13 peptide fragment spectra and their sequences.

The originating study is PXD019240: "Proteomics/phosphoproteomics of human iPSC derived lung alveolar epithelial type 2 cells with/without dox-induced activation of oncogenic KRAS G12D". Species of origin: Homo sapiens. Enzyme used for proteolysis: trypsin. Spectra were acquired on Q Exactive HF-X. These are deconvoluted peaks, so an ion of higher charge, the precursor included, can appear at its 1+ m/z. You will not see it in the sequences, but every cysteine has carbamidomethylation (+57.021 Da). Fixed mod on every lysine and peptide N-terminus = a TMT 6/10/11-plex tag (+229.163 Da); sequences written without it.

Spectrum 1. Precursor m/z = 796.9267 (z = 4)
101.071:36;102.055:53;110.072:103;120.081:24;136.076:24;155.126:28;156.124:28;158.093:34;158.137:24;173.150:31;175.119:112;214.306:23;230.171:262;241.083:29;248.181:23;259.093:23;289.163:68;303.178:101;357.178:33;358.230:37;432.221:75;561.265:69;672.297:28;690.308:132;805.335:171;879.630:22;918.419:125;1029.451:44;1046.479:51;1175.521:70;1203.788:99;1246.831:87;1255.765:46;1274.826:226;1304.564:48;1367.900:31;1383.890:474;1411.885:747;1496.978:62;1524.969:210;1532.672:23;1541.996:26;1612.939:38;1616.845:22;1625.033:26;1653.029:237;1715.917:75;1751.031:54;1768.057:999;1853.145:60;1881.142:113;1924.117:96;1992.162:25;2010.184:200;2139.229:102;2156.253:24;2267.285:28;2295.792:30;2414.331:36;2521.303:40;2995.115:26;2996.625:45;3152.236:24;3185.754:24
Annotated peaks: {"y1": 175.119, "y3": 303.178, "y4": 432.221, "y5": 561.265, "y6": 690.308, "y7": 805.335, "y8": 918.419, "y9": 1046.479, "y10": 1175.521, "y11": 1304.564, "y13": 1532.672, "b4": 1203.788, "b5": 1274.826, "b6": 1411.885, "b7": 1524.969, "b8": 1653.029, "b9": 1768.057, "b10": 1881.142, "b11": 2010.184, "b12": 2139.229, "b13": 2267.285, "y1-17": 158.093, "y6-18": 672.297, "y9-17": 1029.451, "b9-17": 1751.031, "b11-18": 1992.162, "a5": 1246.831, "a6": 1383.890, "a7": 1496.978, "a8": 1625.033, "a10": 1853.145, "int. EE-18": 241.083, "int. EE": 259.093, "int. IQD": 357.178, "imm. Q": 101.071, "imm. E": 102.055, "imm. H": 110.072, "whole tag": 230.171}
ID: KKMQAHIQDLEEQLDEEEGAR
Confidence: secure
Precursor error: -0.8 ppm
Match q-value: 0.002

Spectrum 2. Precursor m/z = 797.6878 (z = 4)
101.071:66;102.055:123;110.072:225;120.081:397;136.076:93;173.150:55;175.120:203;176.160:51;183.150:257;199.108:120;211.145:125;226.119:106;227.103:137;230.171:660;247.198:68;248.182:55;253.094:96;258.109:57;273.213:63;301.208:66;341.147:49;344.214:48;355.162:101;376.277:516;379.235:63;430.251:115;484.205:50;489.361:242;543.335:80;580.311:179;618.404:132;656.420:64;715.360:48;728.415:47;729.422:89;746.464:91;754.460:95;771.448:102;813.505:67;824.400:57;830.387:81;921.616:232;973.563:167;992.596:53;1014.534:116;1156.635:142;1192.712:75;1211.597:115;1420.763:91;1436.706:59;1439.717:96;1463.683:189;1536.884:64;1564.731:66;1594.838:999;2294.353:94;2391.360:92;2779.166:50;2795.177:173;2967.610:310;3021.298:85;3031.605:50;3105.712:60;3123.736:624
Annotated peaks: {"y1": 376.277, "y4": 921.616, "y10": 1536.884, "b1": 344.214, "b4": 715.360, "b5": 830.387, "y15-64": 2294.353, "imm. Q": 101.071, "imm. F": 120.081, "whole tag": 230.171}
ID: NQQDDGKM(ox)FIGGLSWDTSKK
Confidence: probable
Precursor error: +2.1 ppm
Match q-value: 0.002

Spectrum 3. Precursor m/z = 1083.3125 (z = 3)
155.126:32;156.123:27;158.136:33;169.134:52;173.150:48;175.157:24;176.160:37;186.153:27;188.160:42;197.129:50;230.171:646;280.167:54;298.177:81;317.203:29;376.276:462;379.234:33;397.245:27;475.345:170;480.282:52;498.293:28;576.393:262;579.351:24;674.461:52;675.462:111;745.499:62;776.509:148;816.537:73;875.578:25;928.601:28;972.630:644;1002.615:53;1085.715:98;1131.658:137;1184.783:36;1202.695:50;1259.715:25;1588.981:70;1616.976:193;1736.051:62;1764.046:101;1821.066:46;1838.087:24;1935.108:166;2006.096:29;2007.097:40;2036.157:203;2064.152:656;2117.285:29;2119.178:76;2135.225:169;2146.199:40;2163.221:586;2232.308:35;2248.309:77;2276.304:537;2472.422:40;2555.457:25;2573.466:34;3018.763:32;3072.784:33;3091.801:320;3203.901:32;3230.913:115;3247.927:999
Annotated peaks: {"y1": 376.276, "y2": 475.345, "y3": 576.393, "y4": 675.462, "y5": 776.509, "y6": 875.578, "y7": 972.630, "y8": 1085.715, "y9": 1184.783, "y16": 2117.285, "b1": 317.203, "b2": 674.461, "b3": 745.499, "b4": 816.537, "b5": 1002.615, "b6": 1131.658, "b7": 1202.695, "b8": 1259.715, "b9": 1616.976, "b10": 1764.046, "b11": 1821.066, "b12": 1935.108, "b13": 2064.152, "b14": 2163.221, "b15": 2276.304, "b17": 2472.422, "b18": 2573.466, "b14-17": 2146.199, "b18-18": 2555.457, "a9": 1588.981, "a10": 1736.051, "a13": 2036.157, "a14": 2135.225, "a15": 2248.309, "prec": 3247.927, "int. PV-28": 169.134, "int. PV": 197.129, "int. PVT-18": 280.167, "int. PVT": 298.177, "int. PVTV": 397.245, "int. PVTVT": 498.293, "whole tag": 230.171}
ID: SKAAWEAGKFGNEVIPVTVTVK
Confidence: secure
Precursor error: +0.2 ppm
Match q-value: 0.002

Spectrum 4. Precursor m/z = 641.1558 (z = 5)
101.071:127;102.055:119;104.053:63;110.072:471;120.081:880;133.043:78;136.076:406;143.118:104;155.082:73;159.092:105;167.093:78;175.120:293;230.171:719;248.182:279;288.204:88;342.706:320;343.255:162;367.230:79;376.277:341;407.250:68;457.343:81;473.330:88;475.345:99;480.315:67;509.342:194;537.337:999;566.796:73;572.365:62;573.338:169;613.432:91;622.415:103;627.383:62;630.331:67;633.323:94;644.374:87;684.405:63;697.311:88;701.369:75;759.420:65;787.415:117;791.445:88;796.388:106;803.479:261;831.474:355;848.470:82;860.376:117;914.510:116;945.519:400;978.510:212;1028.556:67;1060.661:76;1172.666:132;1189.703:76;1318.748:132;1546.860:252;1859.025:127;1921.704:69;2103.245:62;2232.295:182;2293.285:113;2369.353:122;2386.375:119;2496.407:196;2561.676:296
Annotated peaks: {"y1": 175.120, "y2": 288.204, "y5": 633.323, "y6": 796.388, "b1": 343.255, "b3": 572.365, "b5": 1060.661, "b6": 1189.703, "b7": 1318.748, "b9": 1546.860, "b13": 2293.285, "imm. Q": 101.071, "imm. E": 102.055, "imm. M": 104.053, "imm. F": 120.081, "imm. Y": 136.076, "whole tag": 230.171}
ID: LQTMKEELDFQKNIYSEELR
Confidence: secure
Precursor error: +2.1 ppm
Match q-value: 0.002

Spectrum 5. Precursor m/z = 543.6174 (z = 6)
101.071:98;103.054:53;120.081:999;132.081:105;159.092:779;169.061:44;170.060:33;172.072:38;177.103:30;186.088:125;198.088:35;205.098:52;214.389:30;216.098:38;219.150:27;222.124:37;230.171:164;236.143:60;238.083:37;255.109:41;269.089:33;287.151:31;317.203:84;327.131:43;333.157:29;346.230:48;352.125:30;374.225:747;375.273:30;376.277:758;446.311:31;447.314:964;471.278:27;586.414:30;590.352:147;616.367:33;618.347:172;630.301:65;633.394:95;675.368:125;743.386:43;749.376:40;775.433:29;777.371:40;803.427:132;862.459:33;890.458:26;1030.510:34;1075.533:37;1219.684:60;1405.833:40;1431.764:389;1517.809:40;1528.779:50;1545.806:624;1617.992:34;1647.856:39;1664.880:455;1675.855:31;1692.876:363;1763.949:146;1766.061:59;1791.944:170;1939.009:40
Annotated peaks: {"y1": 376.277, "y2": 447.314, "y3": 633.394, "b1": 317.203, "b2": 374.225, "b3": 471.278, "b4": 618.347, "b5": 675.368, "b6": 803.427, "b9": 1219.684, "b11": 1431.764, "b12": 1545.806, "b13": 1692.876, "b14": 1791.944, "b15": 1939.009, "y3-17": 616.367, "b12-17": 1528.779, "b13-17": 1675.855, "a2": 346.230, "a4": 590.352, "a6": 775.433, "a12": 1517.809, "a13": 1664.880, "a14": 1763.949, "int. GN": 172.072, "int. FG-28": 177.103, "int. GQ": 186.088, "int. QS-18": 198.088, "int. FG": 205.098, "int. QS": 216.098, "int. PDN": 327.131, "int. FGQ": 333.157, "imm. Q": 101.071, "imm. F": 120.081, "imm. W": 159.092, "whole tag": 230.171}
ID: SGPFGQIFRPDNFVFGQSGAGNNWAK
Confidence: secure
Precursor error: -0.4 ppm
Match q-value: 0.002

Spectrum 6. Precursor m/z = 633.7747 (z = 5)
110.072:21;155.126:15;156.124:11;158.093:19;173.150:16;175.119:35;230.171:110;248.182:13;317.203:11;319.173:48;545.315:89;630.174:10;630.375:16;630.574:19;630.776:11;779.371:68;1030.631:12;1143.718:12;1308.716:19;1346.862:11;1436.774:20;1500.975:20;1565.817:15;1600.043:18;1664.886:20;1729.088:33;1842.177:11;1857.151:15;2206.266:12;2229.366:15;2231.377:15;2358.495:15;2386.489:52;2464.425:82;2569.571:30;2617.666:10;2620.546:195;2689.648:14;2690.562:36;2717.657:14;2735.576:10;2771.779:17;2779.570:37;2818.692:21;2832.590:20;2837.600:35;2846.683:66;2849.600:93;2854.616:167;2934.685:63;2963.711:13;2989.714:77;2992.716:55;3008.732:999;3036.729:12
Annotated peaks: {"y1": 175.119, "y3": 319.173, "y7": 779.371, "y10": 1308.716, "y11": 1436.774, "y12": 1565.817, "y13": 1664.886, "y16": 2206.266, "y18": 2620.546, "y19": 2735.576, "b1": 317.203, "b3": 545.315, "b6": 1030.631, "b7": 1143.718, "b8": 1500.975, "b9": 1600.043, "b10": 1729.088, "b11": 1857.151, "b14": 2386.489, "b17": 2717.657, "b18": 2846.683, "y1-17": 158.093, "a14": 2358.495, "a17": 2689.648, "a18": 2818.692, "prec-18^5": 630.174, "prec-17^5": 630.375, "whole tag": 230.171, "prec-17^5 isotope": 630.574, "prec-17^5 2nd isotope": 630.776}
ID: SLDGKAIKVEQATKPSFESGR
Confidence: secure
Precursor error: -0.2 ppm
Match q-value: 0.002

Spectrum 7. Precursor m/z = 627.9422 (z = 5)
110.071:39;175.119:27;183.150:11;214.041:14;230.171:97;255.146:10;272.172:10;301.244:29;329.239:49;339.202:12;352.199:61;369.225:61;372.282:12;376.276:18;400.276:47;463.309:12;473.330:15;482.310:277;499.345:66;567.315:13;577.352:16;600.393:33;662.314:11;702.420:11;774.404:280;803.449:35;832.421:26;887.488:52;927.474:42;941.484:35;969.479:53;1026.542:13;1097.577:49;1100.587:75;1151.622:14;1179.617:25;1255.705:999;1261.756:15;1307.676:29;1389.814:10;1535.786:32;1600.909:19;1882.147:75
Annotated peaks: {"y1": 376.276, "y2": 463.309, "y3": 577.352, "y5": 803.449, "y7": 1261.756, "y8": 1389.814, "y10": 1600.909, "b5": 662.314, "b7": 832.421, "b8": 969.479, "b10": 1179.617, "b11": 1307.676, "b13": 1535.786, "a8": 941.484, "a10": 1151.622, "imm. H": 110.071, "whole tag": 230.171}
ID: AGCSGLGHPIQLDPNQKTPENSK
Confidence: probable
Precursor error: -0.2 ppm
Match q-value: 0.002

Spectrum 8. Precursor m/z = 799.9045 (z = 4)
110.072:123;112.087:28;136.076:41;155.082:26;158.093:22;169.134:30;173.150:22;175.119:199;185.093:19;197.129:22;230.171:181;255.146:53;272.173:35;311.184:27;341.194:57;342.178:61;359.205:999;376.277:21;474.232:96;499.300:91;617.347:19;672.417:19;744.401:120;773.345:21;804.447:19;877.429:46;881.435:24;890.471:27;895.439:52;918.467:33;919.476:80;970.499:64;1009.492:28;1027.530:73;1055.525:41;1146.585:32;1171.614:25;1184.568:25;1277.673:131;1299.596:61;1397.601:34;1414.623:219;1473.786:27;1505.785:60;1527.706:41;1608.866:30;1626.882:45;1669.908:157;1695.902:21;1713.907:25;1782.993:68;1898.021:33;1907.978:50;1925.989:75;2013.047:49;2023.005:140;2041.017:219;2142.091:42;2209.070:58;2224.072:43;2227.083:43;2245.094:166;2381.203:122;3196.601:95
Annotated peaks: {"y1": 175.119, "y2": 272.173, "y4": 499.300, "y9": 970.499, "y13": 1473.786, "y15": 1669.908, "y16": 1782.993, "y17": 1898.021, "y18": 2013.047, "y19": 2142.091, "b4": 744.401, "b6": 918.467, "b7": 1055.525, "b8": 1184.568, "b9": 1299.596, "b10": 1414.623, "b11": 1527.706, "b19": 2381.203, "y1-17": 158.093, "y2-17": 255.146, "b10-17": 1397.601, "a6": 890.471, "a7": 1027.530, "prec": 3196.601, "int. RPG": 311.184, "imm. H": 110.072, "imm. R-17": 112.087, "imm. Y": 136.076, "whole tag": 230.171}
ID: RGWDSSHEDDLPVYLARPGTTDQVPR
Confidence: secure
Precursor error: -0.4 ppm
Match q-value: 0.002

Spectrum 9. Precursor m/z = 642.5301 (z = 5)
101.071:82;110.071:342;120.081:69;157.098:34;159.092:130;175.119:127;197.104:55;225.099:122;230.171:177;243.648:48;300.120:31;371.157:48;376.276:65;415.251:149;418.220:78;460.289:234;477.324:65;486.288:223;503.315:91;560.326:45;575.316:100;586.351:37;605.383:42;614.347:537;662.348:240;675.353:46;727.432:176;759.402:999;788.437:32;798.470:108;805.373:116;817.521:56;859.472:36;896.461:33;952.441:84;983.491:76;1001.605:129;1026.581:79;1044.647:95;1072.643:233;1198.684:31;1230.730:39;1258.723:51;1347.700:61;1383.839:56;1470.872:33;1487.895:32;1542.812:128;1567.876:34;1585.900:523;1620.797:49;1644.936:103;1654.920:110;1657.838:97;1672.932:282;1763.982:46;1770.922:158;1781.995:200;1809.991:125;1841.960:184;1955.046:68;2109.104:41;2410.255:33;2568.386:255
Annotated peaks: {"y1": 175.119, "y3": 418.220, "y10": 1347.700, "y13": 1620.797, "b3": 817.521, "b5": 1001.605, "b6": 1072.643, "b7": 1258.723, "a6": 1044.647, "a7": 1230.730, "imm. Q": 101.071, "imm. W": 159.092, "whole tag": 230.171}
ID: KTEPSAWSQDTGDANTNGKDWGR
Confidence: probable
Precursor error: -0.4 ppm
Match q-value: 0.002

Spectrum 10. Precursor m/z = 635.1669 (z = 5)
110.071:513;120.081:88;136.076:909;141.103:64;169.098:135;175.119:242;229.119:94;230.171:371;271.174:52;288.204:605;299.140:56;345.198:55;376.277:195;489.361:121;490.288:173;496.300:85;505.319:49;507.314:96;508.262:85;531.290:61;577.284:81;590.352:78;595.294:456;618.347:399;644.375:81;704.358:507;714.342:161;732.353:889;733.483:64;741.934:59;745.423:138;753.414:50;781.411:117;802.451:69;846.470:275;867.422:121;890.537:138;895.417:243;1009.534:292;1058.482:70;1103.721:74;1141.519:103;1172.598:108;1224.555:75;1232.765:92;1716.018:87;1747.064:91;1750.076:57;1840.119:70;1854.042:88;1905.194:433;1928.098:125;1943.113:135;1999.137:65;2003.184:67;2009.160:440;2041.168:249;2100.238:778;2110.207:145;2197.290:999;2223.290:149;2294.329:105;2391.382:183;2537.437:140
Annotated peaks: {"y1": 376.277, "y2": 489.361, "y4": 733.483, "y13": 1943.113, "b4": 890.537, "b9": 1716.018, "b11": 1928.098, "b12": 1999.137, "imm. F": 120.081, "whole tag": 230.171}
ID: SKTDLPEEKPDATPQNPFLK
Confidence: probable
Precursor error: -0.5 ppm
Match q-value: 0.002
Probably co-isolated: PYQYPALTPEQKKELSDIAHR/5 at m/z 635.16, with y1 175.119, b2 490.288, y4 496.300, b3 618.347, b4 781.411, y13 2009.160, y14 2110.207, y15 2223.290, y16 2294.329, y17 2391.382

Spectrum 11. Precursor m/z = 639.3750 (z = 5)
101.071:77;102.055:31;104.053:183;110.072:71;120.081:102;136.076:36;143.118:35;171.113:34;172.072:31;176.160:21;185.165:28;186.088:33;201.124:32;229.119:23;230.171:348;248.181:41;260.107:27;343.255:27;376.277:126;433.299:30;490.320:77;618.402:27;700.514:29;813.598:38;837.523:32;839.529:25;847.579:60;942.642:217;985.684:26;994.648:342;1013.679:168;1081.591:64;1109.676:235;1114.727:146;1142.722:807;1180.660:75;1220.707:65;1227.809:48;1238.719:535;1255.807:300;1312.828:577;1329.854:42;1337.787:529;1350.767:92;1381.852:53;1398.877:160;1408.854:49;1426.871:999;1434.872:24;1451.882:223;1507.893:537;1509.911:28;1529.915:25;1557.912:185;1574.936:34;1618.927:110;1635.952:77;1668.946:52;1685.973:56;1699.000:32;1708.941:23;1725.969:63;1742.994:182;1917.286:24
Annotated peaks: {"y1": 376.277, "y2": 490.320, "y3": 847.579, "y4": 994.648, "y5": 1109.676, "y6": 1238.719, "y7": 1337.787, "y9": 1507.893, "y10": 1635.952, "b1": 343.255, "b2": 700.514, "b3": 813.598, "b4": 942.642, "b5": 1013.679, "b6": 1142.722, "b7": 1255.807, "b8": 1312.828, "b9": 1426.871, "b10": 1557.912, "b11": 1685.973, "b12": 1742.994, "y6-18": 1220.707, "y10-17": 1618.927, "y15-18^2": 1081.591, "b9-18": 1408.854, "b11-17": 1668.946, "b12-17": 1725.969, "a5": 985.684, "a6": 1114.727, "a7": 1227.809, "a9": 1398.877, "a10": 1529.915, "int. LG-28": 143.118, "int. LG": 171.113, "int. GN": 172.072, "int. QG": 186.088, "int. VE-28": 201.124, "int. VE": 229.119, "int. MQ": 260.107, "imm. Q": 101.071, "imm. E": 102.055, "imm. M": 104.053, "imm. F": 120.081, "whole tag": 230.171}
ID: LKLEAELGNMQGLVEDFKNK
Confidence: secure
Precursor error: -0.4 ppm
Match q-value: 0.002

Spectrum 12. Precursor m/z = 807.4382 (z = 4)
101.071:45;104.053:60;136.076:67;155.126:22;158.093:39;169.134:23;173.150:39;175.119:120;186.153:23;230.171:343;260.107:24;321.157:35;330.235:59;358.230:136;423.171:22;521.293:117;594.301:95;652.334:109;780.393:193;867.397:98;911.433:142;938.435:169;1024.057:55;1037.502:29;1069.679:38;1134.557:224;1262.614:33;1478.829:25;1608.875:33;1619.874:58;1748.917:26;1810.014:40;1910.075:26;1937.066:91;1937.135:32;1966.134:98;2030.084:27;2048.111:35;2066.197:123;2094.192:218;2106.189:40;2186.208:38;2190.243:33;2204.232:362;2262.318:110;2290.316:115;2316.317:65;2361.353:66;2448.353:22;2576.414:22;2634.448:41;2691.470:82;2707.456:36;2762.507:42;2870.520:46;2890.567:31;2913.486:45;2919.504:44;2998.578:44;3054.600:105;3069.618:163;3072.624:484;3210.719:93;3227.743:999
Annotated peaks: {"y1": 175.119, "y5": 594.301, "y8": 867.397, "y9": 938.435, "y10": 1037.502, "y11": 1134.557, "y12": 1262.614, "y13": 1619.874, "y14": 1748.917, "y15": 2106.189, "y17": 2316.317, "b1": 358.230, "b2": 521.293, "b3": 652.334, "b4": 780.393, "b5": 911.433, "b8": 1478.829, "b12": 2190.243, "y1-17": 158.093, "y2-17": 321.157, "y16-17": 2186.208, "a1": 330.235, "int. YMQ": 423.171, "int. PKEKQ": 1069.679, "imm. Q": 101.071, "imm. M": 104.053, "imm. Y": 136.076, "whole tag": 230.171}
ID: QYMQMLPKEKQPVAGSEGAQYR
Confidence: secure
Precursor error: -0.3 ppm
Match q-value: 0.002

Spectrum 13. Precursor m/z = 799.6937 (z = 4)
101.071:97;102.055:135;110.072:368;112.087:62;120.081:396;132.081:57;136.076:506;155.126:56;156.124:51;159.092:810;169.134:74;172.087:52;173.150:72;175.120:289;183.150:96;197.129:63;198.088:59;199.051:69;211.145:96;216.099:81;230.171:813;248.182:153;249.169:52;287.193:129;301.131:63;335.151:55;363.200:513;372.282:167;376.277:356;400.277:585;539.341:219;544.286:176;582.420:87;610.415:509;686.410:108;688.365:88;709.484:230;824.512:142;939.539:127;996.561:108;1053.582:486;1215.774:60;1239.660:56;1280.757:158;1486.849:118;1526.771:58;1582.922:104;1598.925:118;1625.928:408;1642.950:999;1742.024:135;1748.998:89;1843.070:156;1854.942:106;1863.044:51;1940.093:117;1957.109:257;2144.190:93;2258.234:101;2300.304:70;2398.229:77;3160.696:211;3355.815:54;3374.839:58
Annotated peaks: {"y1": 175.120, "y3": 363.200, "y6": 688.365, "y13": 1642.950, "y14": 1742.024, "y15": 1843.070, "y16": 1957.109, "b1": 287.193, "b2": 400.277, "b4": 610.415, "b5": 709.484, "b6": 824.512, "b7": 939.539, "b8": 996.561, "b9": 1053.582, "b10": 1239.660, "y13-17": 1625.928, "y16-17": 1940.093, "a2": 372.282, "a4": 582.420, "int. VP-28": 169.134, "int. LP-28": 183.150, "int. VP": 197.129, "int. NT-18": 198.088, "int. LP": 211.145, "int. NT": 216.099, "int. WN": 301.131, "imm. R-17": 112.087, "imm. W": 159.092, "whole tag": 230.171}
ID: GLPLVDDGGWNTVPISKGSRPIDTSR
Confidence: secure
Precursor error: +0.1 ppm
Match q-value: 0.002